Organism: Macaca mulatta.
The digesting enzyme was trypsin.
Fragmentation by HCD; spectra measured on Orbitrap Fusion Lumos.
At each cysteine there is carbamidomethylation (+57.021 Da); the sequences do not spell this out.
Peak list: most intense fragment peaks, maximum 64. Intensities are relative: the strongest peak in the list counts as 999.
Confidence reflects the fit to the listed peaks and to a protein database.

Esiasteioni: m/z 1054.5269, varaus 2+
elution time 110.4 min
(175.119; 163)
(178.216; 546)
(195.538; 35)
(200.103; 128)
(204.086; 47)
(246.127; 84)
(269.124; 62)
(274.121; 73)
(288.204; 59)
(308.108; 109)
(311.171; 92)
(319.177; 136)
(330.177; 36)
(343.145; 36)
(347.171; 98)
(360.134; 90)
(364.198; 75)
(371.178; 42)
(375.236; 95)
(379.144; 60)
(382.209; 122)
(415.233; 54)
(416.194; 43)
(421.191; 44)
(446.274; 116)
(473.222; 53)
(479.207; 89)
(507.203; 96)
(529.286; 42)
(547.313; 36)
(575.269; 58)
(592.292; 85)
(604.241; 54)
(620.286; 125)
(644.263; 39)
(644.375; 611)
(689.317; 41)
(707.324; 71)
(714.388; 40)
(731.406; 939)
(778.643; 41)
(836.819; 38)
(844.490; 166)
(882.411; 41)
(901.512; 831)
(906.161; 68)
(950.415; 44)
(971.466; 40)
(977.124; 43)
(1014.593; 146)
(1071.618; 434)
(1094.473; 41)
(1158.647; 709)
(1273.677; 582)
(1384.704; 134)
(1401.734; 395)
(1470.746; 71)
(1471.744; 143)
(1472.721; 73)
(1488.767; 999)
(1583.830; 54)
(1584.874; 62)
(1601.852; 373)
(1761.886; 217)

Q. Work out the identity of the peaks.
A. 175.119 y1; 288.204 y2; 375.236 y3; 446.274 y4; 644.375 y6; 731.406 y7; 844.490 y8; 901.512 y9; 1014.593 y10; 1071.618 y11; 1158.647 y12; 1273.677 y13; 1401.734 y14; 1488.767 y15; 1601.852 y16; 1761.886 y17; 200.103 b3; 347.171 b4; 507.203 b5; 620.286 b6; 707.324 b7; 1384.704 y14-NH3; 1470.746 y15-H2O; 1471.744 y15-NH3; 1583.830 y16-H2O; 319.177 a4; 479.207 a5; 592.292 a6; 246.127 int CL-CO; 274.121 int CL; 308.108 int FC; 379.144 int AFC; 421.191 int FCL

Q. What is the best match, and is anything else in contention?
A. AGAFCLSQDSGLGISPTASLR
Probability: 99%